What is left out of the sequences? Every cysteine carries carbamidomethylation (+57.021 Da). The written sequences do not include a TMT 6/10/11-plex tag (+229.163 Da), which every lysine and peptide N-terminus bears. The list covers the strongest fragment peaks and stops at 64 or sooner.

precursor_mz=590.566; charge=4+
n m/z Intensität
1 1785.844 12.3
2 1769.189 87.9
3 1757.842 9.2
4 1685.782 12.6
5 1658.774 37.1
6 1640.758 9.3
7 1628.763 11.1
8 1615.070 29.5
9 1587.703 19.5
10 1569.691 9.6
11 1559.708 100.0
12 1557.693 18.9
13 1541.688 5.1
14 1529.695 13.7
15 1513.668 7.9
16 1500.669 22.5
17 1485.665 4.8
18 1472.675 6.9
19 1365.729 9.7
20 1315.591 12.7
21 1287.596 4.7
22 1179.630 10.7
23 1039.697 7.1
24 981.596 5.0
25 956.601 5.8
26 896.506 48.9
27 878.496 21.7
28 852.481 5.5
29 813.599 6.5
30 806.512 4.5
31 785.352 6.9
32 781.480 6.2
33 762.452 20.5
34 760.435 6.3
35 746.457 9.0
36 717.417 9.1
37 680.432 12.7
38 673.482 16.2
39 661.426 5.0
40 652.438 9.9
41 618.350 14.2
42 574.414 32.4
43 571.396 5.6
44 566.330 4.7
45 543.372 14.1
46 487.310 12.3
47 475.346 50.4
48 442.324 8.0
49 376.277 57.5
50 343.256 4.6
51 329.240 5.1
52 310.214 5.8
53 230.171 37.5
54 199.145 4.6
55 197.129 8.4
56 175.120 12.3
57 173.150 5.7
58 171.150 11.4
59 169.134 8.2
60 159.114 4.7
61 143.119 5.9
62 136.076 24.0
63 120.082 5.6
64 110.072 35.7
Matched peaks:
| m/z | ion |
|---|---|
| 376.277 | y1+ |
| 475.346 | y2+ |
| 574.414 | y3+ |
| 673.482 | y4+ |
| 1365.729 | y11+ |
| 487.310 | b3+ |
| 618.350 | b4+ |
| 717.417 | b5+ |
| 1315.591 | b10+ |
| 1500.669 | b12+ |
| 1587.703 | b13+ |
| 1785.844 | b15+ |
| 956.601 | y7-NH3+ |
| 1569.691 | b13-H2O+ |
| 1287.596 | a10+ |
| 1472.675 | a12+ |
| 1559.708 | a13+ |
| 1757.842 | a15+ |
| 136.076 | Y immonium |
| 230.171 | tag ion |
Sequences that fit:
1. TVGMVYNPGEANSVVVVK, carrying a calcium ion in place of two protons (+37.947 Da) at an undetermined site | 0.90
Organism: Cupriavidus necator; Neutral mass: 2358.235 Da

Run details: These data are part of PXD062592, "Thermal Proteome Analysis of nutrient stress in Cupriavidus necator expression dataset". Source species: Cupriavidus necator H16. The sample: strain: H16; material: cells. Peptides were generated by digestion with trypsin. Acquisition instrument: Q Exactive. Note that fragments of known charge are reported as if singly charged.